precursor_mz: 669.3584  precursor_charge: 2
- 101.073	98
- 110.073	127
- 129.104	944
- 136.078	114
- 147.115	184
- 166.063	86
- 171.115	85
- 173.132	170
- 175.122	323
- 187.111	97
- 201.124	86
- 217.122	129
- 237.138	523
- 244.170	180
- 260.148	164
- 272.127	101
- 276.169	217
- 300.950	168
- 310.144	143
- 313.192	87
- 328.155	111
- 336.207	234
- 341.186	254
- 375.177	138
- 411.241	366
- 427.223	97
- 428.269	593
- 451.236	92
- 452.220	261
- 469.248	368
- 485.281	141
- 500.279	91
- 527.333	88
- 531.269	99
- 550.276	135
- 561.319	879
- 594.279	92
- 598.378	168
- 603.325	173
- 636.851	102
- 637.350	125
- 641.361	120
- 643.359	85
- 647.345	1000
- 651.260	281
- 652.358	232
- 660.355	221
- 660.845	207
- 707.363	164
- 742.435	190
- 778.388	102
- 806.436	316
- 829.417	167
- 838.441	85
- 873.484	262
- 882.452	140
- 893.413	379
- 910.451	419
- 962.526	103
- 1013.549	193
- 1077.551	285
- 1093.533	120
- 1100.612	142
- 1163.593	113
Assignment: TDRD[Dehydrated]GNVAVPVGR
Estimated confidence: very weak
Peak annotations: y11^2+ 561.319 | y4 428.269 | b9 910.451 | b9-17 893.413 | y4-17 411.241 | y1 175.122 | prec-18^2+ 660.355 | prec-17^2+ 660.845 | y6 598.378 | a9 882.452 | b12 1163.593 | y5 527.333

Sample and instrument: Sample conditions: material: bacterial cells; medium: meat simulation medium; time: exponential growth phase. Peptides were generated by digestion with trypsin. The instrument in this experiment was Q Exactive HF-X; ions were fragmented by HCD.